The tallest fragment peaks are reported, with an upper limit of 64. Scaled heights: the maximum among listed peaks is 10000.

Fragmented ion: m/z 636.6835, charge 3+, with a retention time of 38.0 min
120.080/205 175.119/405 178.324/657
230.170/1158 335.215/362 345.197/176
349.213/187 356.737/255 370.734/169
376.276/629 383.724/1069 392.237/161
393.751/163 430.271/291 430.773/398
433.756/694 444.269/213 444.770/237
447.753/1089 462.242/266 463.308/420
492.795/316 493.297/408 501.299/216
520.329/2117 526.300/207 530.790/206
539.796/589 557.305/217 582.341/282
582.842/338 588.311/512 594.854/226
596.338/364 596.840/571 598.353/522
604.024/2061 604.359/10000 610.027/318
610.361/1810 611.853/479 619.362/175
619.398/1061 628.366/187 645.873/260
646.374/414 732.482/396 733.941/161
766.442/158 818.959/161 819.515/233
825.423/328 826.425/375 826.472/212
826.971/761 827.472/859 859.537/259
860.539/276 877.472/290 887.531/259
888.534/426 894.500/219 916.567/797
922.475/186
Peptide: [TMT6plex]-DRPVS[Phospho]QPSLVGSK[TMT6plex]
Conf.: 99%
Formula: C74[13C]8H141N20[15N]2O27P | Calculated mass: 1907.0283 Da | Mass error: +0.2 ppm | Bonds covered: 11 of 12 | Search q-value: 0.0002 | Precursor neutral mass: 1907.029 Da | Residues the ladder does not order: S5-Q6
Peaks accounted for:
- intact tag, 230.170
- b1, 345.197
- b4^2, 349.213
- y1, 376.276
- b5-H3PO4^2, 383.724
- b6-H3PO4^2, 447.753
- y2, 463.308
- b2, 501.299
- y3, 520.329
- b8-H3PO4^2, 539.796
- b9-H3PO4^2, 596.338
- b3, 598.353
- precursor-H3PO4^3, 604.024
- y4, 619.398
- b10-H3PO4^2, 645.873
- y5, 732.482
- b5-H3PO4, 766.442
- y6, 819.515
- b6-H3PO4, 894.500
- y7, 916.567

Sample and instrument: The biological source of the sample is Mus musculus. Sample details: strain: C57BL/6J; material: quadriceps muscle; extract: TiO2 phosphopeptide enrichment (acetyl-lysine flow-through); sex: male; mixed groups: young, aged, aged + Corylin, pooled reference. Proteolysis: trypsin. Instrument for these spectra: Orbitrap Fusion Lumos.